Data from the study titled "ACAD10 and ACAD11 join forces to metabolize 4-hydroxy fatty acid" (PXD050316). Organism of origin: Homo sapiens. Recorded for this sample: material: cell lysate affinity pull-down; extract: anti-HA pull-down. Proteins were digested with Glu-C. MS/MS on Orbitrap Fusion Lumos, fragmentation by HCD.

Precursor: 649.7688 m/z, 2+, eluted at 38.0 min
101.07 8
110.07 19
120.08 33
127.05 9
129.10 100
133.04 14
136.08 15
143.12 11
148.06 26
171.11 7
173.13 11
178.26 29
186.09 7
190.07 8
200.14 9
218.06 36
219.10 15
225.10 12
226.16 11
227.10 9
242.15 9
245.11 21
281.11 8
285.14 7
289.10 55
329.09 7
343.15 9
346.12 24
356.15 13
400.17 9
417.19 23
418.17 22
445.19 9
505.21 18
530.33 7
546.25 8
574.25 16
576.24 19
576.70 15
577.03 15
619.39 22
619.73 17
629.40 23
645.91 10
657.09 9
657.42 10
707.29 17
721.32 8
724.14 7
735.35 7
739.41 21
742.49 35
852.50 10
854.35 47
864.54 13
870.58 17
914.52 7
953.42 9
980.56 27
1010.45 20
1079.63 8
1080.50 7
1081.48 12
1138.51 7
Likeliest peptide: C(cam)GAGVFMASHFD
Certainty: 0.99
Modifications: carbamidomethylation on C1 | Monoisotopic mass: 1297.5220 Da | Source protein: Ubiquitin-ribosomal protein eS31 fusion protein (RPS27A, P62979) | Residues: 126-137 | Species: Homo sapiens | Order not fixed by the main ion series: F11-D12
Fragment assignments: 281.11 y2 +FD | 418.17 y3 +H | 505.21 y4 +S | 576.24 y5 +A | 707.29 y6 +M | 854.35 y7 +F | 953.42 y8 +V | 1010.45 y9 +G | 1081.48 y10 +A | 1138.51 y11 +G | 218.06 b2 +C(cam)G | 289.10 b3 +A | 346.12 b4 +G | 445.19 b5 +V | 400.17 y3-H2O | 574.25 b6-H2O | 133.04 a1 | 190.07 a2 | 417.19 a5 | 186.09 internal GAG | 110.07 Imm-H | 120.08 Imm-F